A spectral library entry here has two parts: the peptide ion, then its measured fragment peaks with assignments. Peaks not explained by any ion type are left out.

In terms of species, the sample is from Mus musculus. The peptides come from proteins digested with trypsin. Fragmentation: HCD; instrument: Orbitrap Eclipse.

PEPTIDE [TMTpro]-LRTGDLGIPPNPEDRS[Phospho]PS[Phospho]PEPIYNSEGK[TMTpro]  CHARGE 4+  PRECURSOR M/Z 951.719
136.076	10	imm(Y)
212.103	11	internal-PN
227.102	7	internal-PE
305.214	32	tag ion
309.155	20	internal-PPN
319.194	5	y3^2
418.299	8	b1
424.251	43	b5^2
451.320	52	y1
508.341	54	y2
509.304	25	b7^2
565.846	51	b8^2
606.334	8	y8^2
614.373	24	b9^2
637.383	20	y3
650.277	7	internal-PPNPED
719.921	11	b11^2
724.415	26	y4
821.435	7	y5-NH3
838.457	27	y5
847.495	27	b5
890.480	7	b14^2
927.225	7	p-H3PO4^4
927.475	29	p-H3PO4^4 isotope
968.535	5	b15^2
1000.571	7	b7-NH3
1001.519	24	y6
1003.042	20	b16-H3PO4^2
1017.600	31	b7
1102.689	100	a8
1130.684	76	b8
1211.659	28	y8
1248.120	9	b20-H3PO4^2
1353.183	5	b22-H3PO4^2
1437.754	18	y10
Match confidence: 99%

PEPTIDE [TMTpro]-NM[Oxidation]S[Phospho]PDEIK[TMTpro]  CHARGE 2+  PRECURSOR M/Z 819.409
305.214	55	tag ion
342.130	5	internal-PDE
391.263	33	a1
419.257	50	b1
451.320	93	y1
502.295	12	b2-CH4SO
564.404	32	y2
566.293	10	b2
635.314	52	b3-H3PO4
675.436	18	y3-H2O
693.446	47	y3
770.420	84	p-H3PO4^2
787.409	47	p-CH4SO^2
808.473	6	y4
810.403	9	p-H2O^2
847.393	10	b5-H3PO4
881.373	8	b5-CH4SO
887.516	6	y5-H2O
905.525	100	y5
945.370	5	b5
974.548	16	y6-H3PO4
976.437	7	b6-H3PO4
1010.411	5	b6-CH4SO
1089.518	8	b7-H3PO4
1187.496	5	b7
Match confidence: 99%

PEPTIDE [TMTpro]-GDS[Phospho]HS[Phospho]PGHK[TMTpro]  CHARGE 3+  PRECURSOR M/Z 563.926
110.071	26	imm(H)
294.693	24	y2^2
305.214	43	tag ion
323.204	10	y3^2
371.730	22	y4^2
451.320	100	y1
477.262	16	b2
546.285	9	b3-H3PO4
588.379	14	y2
645.400	7	y3
683.344	9	b4-H3PO4
742.453	14	y4
Match confidence: 99%

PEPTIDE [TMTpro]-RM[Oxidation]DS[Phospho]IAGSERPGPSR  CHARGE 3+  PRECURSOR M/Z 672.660
112.087	3	imm(R-NH3)
175.119	14	y1
305.214	5	tag ion
335.193	13	y6^2
362.193	7	b3^2
396.704	2	b4-H3PO4^2
399.715	3	y7^2
433.321	3	a1
453.245	5	b5-H3PO4^2
461.316	3	b1
471.741	2	y9^2
496.251	3	y5-NH3
507.261	3	y10^2
513.278	17	y5
563.802	8	y11^2
598.313	21	y12-H3PO4^2
640.006	100	p-H3PO4^3
651.327	19	p-CH4SO^3
655.825	3	y13-H3PO4^2
659.380	11	b3-CH4SO
666.988	2	p-NH3^3
723.377	3	b3
792.402	2	b4-H3PO4
872.445	4	b14-H3PO4^2
925.449	3	y9-NH3
996.487	5	y10-NH3
1109.569	3	y11-NH3
1195.616	6	y12-H3PO4
1293.599	2	y12
Match confidence: 99%

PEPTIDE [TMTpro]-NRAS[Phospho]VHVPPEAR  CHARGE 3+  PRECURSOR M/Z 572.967
110.071	40	imm(H)
112.087	6	imm(R-NH3)
158.092	7	y1-NH3
175.119	34	y1
229.130	6	y2-NH3
246.156	44	y2
285.155	6	y5^2
305.214	35	tag ion
324.155	10	internal-PPE
358.212	19	b4-H3PO4^2
407.747	10	b5-H3PO4^2
476.276	14	b6-H3PO4^2
525.264	6	b6^2
525.810	12	b7-H3PO4^2
540.308	100	p-H3PO4^3
552.279	10	y5-NH3
569.304	60	y5
668.372	10	y6
687.386	6	b10-H3PO4^2
805.431	9	y7
904.500	8	y8
Match confidence: 99%

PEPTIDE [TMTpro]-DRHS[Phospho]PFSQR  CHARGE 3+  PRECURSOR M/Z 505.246
110.071	15	imm(H)
112.087	4	imm(R-NH3)
157.109	2	y1-H2O
158.093	5	y1-NH3
175.119	29	y1
216.098	4	internal-SQ
217.134	4	internal-PF-CO
245.128	2	internal-PF
286.151	4	y2-NH3
288.675	15	b2^2
303.178	3	y2
305.214	6	tag ion
317.669	2	y5^2
332.160	3	internal-PFS
348.199	2	b3-H2O^2
348.691	3	b3-NH3^2
357.204	5	b3^2
373.183	5	y3-NH3
390.210	7	y3
391.715	63	b4-H3PO4^2
420.241	14	b1
420.709	7	y7-H3PO4^2
472.587	100	p-H3PO4^3
498.760	14	y8-H3PO4^2
513.776	4	b6-H3PO4^2
537.278	6	y4
557.291	2	b7-H3PO4^2
559.316	5	b2-NH3
576.342	7	b2
616.321	5	y5-H2O
617.304	7	y5-NH3
621.315	3	b8-H3PO4^2
634.330	83	y5
703.352	21	y6-H3PO4
840.410	18	y7-H3PO4
Match confidence: 99%